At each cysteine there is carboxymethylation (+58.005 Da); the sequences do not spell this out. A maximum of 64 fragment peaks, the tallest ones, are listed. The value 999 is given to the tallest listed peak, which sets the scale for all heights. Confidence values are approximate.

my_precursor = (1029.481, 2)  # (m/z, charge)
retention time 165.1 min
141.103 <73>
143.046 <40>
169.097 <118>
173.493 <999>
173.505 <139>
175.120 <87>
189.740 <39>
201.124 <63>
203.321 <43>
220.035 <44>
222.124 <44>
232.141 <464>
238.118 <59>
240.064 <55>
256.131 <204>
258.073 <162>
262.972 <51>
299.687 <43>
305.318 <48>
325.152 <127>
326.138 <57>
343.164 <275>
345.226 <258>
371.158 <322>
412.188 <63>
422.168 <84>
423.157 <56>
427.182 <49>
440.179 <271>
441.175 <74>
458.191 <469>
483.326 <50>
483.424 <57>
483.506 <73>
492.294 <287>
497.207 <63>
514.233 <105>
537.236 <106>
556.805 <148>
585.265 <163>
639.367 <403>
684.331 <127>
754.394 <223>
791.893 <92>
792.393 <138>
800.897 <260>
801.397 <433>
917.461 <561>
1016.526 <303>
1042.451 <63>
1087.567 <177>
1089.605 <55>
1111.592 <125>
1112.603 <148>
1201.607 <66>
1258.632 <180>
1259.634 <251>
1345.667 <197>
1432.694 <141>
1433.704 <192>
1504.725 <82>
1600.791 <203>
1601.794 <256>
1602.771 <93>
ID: (fo)-NDLSPASSGNAVYDFFIGR
ID confidence: 85%
Modified residues: formylation on the N-terminus
Molecular formula: C91H132N24O31
Backbone bonds with an ion: 17 of 18
Order not fixed by the main ion series: P5-A6
Fragment assignments: 175.120 y1 +R, 232.141 y2 +G, 345.226 y3 +I, 492.294 y4 +F, 639.367 y5 +F, 754.394 y6 +D, 917.461 y7 +Y, 1016.526 y8 +V, 1087.567 y9 +A, 1201.607 y10 +N, 1258.632 y11 +G, 1345.667 y12 +S, 1432.694 y13 +S, 1600.791 y15 +PA, 800.897 y15++, 143.046 b1 +(fo)-N, 258.073 b2 +D, 371.158 b3 +L, 458.191 b4 +S, 1042.451 b11, 791.893 y15-H2O++, 240.064 b2-H2O, 440.179 b4-H2O, 537.236 b5-H2O, 343.164 a3, 141.103 int PA-CO, 169.097 int PA, 201.124 int LS, 238.118 int SPA-H2O, 256.131 int SPA, 792.393 y15-H2O++ isotope, 801.397 y15++ isotope, 1259.634 y11 isotope, 1433.704 y13 isotope, 1601.794 y15 isotope

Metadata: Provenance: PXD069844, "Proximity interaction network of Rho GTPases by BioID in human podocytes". In terms of species, the sample is from Homo sapiens. Experimental condition: material: immortalized podocytes, streptavidin pulldown; treatment: BioID bait Cdc42; genotype: wild type. Digested with trypsin. The experiment used Orbitrap Fusion as its mass spectrometer.